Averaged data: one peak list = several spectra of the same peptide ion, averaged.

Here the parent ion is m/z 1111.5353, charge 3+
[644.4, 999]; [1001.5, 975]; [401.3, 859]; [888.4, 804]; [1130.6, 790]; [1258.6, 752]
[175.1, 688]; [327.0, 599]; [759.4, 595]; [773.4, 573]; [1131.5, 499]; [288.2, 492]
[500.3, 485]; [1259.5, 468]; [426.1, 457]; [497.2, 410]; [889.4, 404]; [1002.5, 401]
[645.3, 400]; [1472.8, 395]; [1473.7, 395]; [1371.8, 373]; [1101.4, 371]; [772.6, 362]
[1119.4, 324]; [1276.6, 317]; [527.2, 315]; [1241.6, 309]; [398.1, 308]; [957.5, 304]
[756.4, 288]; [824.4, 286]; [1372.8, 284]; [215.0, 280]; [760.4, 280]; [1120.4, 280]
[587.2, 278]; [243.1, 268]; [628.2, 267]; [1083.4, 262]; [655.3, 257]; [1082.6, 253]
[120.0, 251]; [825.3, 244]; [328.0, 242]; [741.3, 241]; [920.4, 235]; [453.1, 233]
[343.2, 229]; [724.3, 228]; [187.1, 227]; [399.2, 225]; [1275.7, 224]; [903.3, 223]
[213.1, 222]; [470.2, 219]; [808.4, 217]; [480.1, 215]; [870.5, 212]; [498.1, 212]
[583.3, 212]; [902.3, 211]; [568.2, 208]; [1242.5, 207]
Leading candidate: FSAM[Oxidation]DSTYSLPDNVAMLTLQ[Deamidated]ELEDGSVLLR [0.50]; or FSAM[Oxidation]DSTYSLPDN[Deamidated]VAMLTLQELEDGSVLLR [0.50]
The doubt is over which residue is modified.
Identified fragments (first sequence): y6 = 644.4, y9 = 1001.5, y3 = 401.3, y8 = 888.4, y10 = 1130.6, y1 = 175.1, y7 = 759.4, y10 13C = 1131.5, y2 = 288.2, y4 = 500.3, y8 13C = 889.4, y9 13C = 1002.5, y6 13C = 645.3, y13 = 1473.7, b10 = 1119.4, b7 = 756.4, y7 13C = 760.4, b10 13C = 1120.4, y5 = 587.2, b6 = 655.3, immonium F = 120.0, y7-18 = 741.3, b4 = 453.1, b15^2 = 808.4, y8-18 = 870.5, b8-17 = 902.3, b5 = 568.2

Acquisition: The sample was prepared from Zea mays. Fragmentation was carried out by HCD. The fragment scans are low resolution (about ±0.5 m/z).